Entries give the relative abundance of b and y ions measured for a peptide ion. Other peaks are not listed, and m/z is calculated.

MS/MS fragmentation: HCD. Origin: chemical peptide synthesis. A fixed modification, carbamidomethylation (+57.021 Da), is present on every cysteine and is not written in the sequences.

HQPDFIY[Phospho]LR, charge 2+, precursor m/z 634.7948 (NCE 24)
175.12: 3 "y1"; 266.12: 69 "b2"; 478.20: 2 "b4"; 531.23: 5 "y3"
566.27: 6 "y8^2"; 644.32: 3 "y4"; 791.39: 6 "y5"; 1003.46: 100 "y7"

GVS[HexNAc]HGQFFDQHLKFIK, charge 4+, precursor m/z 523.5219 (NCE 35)
147.11: 100 "y1"; 157.10: 34 "b2"; 260.20: 35 "y2"; 393.26: 23 "y6^2"
407.27: 40 "y3"; 457.28: 7 "y7^2"; 535.36: 39 "y4"; 548.96: 39 "y13^3"
648.44: 47 "y5"; 661.87: 15 "y10^2"; 754.41: 51 "y12^2"; 785.50: 39 "y6"
822.94: 7 "y13^2"; 1028.59: 21 "y8"; 1175.66: 8 "y9"

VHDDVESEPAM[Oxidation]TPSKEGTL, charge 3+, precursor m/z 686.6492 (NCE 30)
132.10: 21 "y1"; 233.15: 6 "y2"; 237.13: 29 "b2"; 352.16: 8 "b3"
366.20: 44 "y7^2"; 416.72: 5 "y8^2"; 467.19: 17 "b4"; 504.72: 10 "b9^2"
540.24: 8 "b10^2"; 547.31: 10 "y5"; 566.26: 30 "b5"; 574.29: 58 "y11^2"
634.34: 13 "y6"; 695.30: 42 "b6"; 731.39: 100 "y7"; 782.33: 14 "b7"
832.44: 36 "y8"; 911.37: 91 "b8"; 913.40: 6 "b17^2"; 963.92: 4 "b18^2"
979.48: 19 "y9"; 1050.51: 5 "y10"; 1079.46: 19 "b10"; 1147.57: 8 "y11"
1226.50: 4 "b11"

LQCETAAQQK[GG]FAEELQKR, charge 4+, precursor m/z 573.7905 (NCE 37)
175.12: 37 "y1"; 242.15: 35 "b2"; 272.68: 3 "y4^2"; 303.21: 16 "y2"
337.20: 5 "y5^2"; 401.72: 3 "y6^2"; 402.18: 7 "b3"; 431.27: 33 "y3"
437.24: 13 "y7^2"; 510.78: 15 "y8^2"; 544.36: 39 "y4"; 631.85: 16 "y9^2"
673.40: 51 "y5"; 695.88: 5 "y10^2"; 703.31: 6 "b6"; 759.90: 6 "y11^2"
795.42: 16 "y12^2"; 802.44: 62 "y6"; 830.94: 11 "y13^2"; 873.48: 100 "y7"
881.47: 9 "y14^2"; 1020.55: 95 "y8"; 1262.69: 19 "y9"; 1390.74: 10 "y10"

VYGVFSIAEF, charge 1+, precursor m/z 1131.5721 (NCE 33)
166.09: 3 "y1"; 263.14: 25 "b2"; 295.13: 3 "y2"; 320.16: 100 "b3"
366.17: 5 "y3"; 419.23: 34 "b4"; 479.25: 2 "y4"; 566.30: 8 "b5"
653.33: 6 "b6"; 713.35: 1 "y6"; 766.41: 3 "b7"; 837.45: 2 "b8"

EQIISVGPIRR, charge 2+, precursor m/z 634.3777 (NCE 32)
175.12: 50 "y1"; 258.11: 100 "b2"; 299.69: 4 "y5^2"; 331.22: 2 "y2"
349.23: 4 "y6^2"; 371.19: 47 "b3"; 392.74: 13 "y7^2"; 449.29: 19 "y8^2"
484.28: 6 "b4"; 505.83: 28 "y9^2"; 541.36: 10 "y4"; 569.86: 71 "y10^2"
571.31: 4 "b5"; 598.38: 31 "y5"; 697.45: 12 "y6"; 727.40: 1 "b7"
784.48: 44 "y7"; 897.56: 29 "y8"; 1010.65: 12 "y9"; 1093.64: 23 "b10"

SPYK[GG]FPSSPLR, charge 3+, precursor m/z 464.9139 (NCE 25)
175.12: 7 "y1"; 185.09: 24 "b2"; 193.13: 14 "y3^2"; 236.65: 7 "y4^2"
288.20: 3 "y2"; 295.65: 4 "b4^2"; 328.69: 70 "y6^2"; 348.16: 10 "b3"
369.18: 14 "b5^2"; 385.26: 62 "y3"; 402.22: 8 "y7^2"; 417.71: 11 "b6^2"
461.23: 9 "b7^2"; 472.29: 63 "y4"; 504.74: 3 "b8^2"; 523.29: 18 "y8^2"
553.27: 9 "b9^2"; 559.32: 67 "y5"; 590.29: 19 "b4"; 604.82: 24 "y9^2"
653.35: 8 "y10^2"; 656.37: 100 "y6"; 737.36: 46 "b5"; 803.44: 18 "y7"
921.45: 3 "b7"; 1008.48: 3 "b8"

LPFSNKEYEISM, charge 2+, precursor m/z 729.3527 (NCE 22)
237.09: 100 "y2"; 350.17: 25 "y3"; 554.77: 25 "b9^2"; 611.31: 88 "b10^2"
654.83: 75 "b11^2"; 672.81: 62 "y11^2"; 1100.49: 12 "y9"; 1108.53: 50 "b9"
1221.61: 88 "b10"; 1247.56: 25 "y10"

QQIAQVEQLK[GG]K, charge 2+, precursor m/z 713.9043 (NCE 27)
147.11: 28 "y1"; 257.12: 44 "b2"; 370.21: 15 "b3"; 389.25: 34 "y2"
441.25: 12 "b4"; 502.33: 18 "y3"; 529.30: 14 "y8^2"; 585.85: 14 "y9^2"
630.39: 26 "y4"; 759.44: 59 "y5"; 858.50: 77 "y6"; 986.56: 52 "y7"
1057.60: 100 "y8"; 1170.68: 61 "y9"

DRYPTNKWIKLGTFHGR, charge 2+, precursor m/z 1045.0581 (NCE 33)
175.12: 17 "y1"; 232.14: 5 "y2"; 272.14: 15 "b2"; 369.20: 6 "y3"
435.20: 7 "b3"; 516.27: 4 "y4"; 617.32: 2 "y5"; 674.34: 9 "y6"
747.34: 4 "b6"; 787.42: 8 "y7"; 827.96: 11 "y14^2"; 875.44: 4 "b7"
909.49: 7 "y15^2"; 915.52: 10 "y8"; 929.49: 9 "b15^2"; 958.00: 4 "b16^2"
987.54: 100 "y16^2"; 1174.60: 3 "b9"; 1214.68: 7 "y10"

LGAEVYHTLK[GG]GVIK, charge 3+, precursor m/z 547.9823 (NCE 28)
147.11: 2 "y1"; 171.11: 11 "b2"; 242.15: 3 "b3"; 260.20: 2 "y2"
371.19: 1 "b4"; 416.29: 2 "y4"; 505.31: 4 "y8^2"; 586.84: 7 "y9^2"
636.38: 11 "y10^2"; 658.42: 2 "y5"; 691.88: 5 "b12^2"; 700.90: 13 "y11^2"
736.42: 34 "y12^2"; 764.93: 100 "y13^2"; 771.51: 2 "y6"; 872.56: 5 "y7"
1009.62: 3 "y8"; 1172.68: 2 "y9"